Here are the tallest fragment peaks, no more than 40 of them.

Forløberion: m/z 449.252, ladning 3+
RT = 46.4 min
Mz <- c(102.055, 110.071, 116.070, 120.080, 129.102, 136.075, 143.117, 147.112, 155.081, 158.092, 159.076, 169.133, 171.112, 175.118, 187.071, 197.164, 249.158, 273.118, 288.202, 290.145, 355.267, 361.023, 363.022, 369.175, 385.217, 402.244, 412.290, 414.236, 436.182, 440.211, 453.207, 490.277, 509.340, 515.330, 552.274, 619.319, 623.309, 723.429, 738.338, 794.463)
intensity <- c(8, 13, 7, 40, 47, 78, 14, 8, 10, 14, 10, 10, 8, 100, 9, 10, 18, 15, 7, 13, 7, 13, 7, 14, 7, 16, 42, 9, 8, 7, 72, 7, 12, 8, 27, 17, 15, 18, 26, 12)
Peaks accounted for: y1 +R 175.118; y2 +D 290.145; y3 +Y 453.207; y4 +V 552.274; y5 +A 623.309; y6 +D 738.338; b3 +KIL 355.267; b4 +G 412.290; b5 +P 509.340; b7 +VD 723.429; b8 +A 794.463; y1-NH3 158.092; y2-NH3 273.118; y3-NH3 436.182; b3-H2O^2 169.133; int LG-CO 143.117; int GP 155.081; int DA-CO 159.076; int LG 171.112; int DA 187.071; int GPVD 369.175; imm(Y) 136.075
Proposed peptide: KILGPVDAVYDR - 0.99
Modified residues: none
Molecular formula: C61H100N16O18
Explained intensity: 68%
Protein: Thiopurine S-methyltransferase (tpm, A0A0K2GB89)
Location: 112-123
Organism: Nitrospira moscoviensis
Neutral mass: 1344.734 Da

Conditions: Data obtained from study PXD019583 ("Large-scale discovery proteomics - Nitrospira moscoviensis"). Sample: Nitrospira moscoviensis. Sample details: run type: fraction series; strain: M-1; genome: NZ_CP011801.1; material: cells; medium: NOB mineral salts medium with nitrite; setting: membrane bioreactor, steady state; extract: soluble protein fraction, high pH reversed-phase fractionated; fraction: high pH fraction 3. Digestion enzyme: trypsin. The data come from Q Exactive.